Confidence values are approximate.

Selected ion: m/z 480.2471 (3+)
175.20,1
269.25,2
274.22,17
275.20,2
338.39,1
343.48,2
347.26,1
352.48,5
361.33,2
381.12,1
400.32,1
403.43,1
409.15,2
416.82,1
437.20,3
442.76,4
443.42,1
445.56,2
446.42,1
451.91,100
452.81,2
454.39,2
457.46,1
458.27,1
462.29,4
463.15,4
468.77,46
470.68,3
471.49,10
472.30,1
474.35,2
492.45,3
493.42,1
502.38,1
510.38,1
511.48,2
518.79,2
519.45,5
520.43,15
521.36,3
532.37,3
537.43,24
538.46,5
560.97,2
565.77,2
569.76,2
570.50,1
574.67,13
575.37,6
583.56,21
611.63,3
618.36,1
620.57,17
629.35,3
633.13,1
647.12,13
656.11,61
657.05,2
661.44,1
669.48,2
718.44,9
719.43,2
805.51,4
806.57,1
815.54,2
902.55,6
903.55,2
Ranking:
1. KATVHPSGEEEVR | 0.99
Modified residues: none; Molecular formula: C60H99N19O22; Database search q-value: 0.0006
Matched peaks:
- 274.22: y2
- 361.33: b7(2+)
- 451.91: y8(2+)
- 454.39: b9(2+)
- 520.43: y9(2+) or b5-NH3
- 532.37: y4
- 537.43: b5
- 538.46: b5 13C
- 574.67: b11-H2O(2+)
- 583.56: b11(2+)
- 620.57: y11(2+)
- 647.12: y12-H2O(2+)
- 656.11: y12(2+)
- 718.44: y6
- 719.43: y6 13C
- 805.51: y7
- 806.57: y7 13C
- 902.55: y8
- 903.55: y8 13C

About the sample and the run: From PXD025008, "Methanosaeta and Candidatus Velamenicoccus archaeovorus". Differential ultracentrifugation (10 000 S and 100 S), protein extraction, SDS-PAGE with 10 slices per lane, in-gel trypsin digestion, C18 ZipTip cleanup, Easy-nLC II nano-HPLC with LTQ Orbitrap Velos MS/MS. Sample conditions: run type: fraction series; organism: Methanosaeta and Candidatus Velamenicoccus archaeovorus (enrichment culture); material: cells; medium: methanogenic medium with limonene as carbon source; fraction: gel slice 10. Proteolysis: trypsin. These are CID spectra acquired on LTQ Orbitrap Velos. Low-resolution MS/MS; allow 0.5 m/z on fragment masses.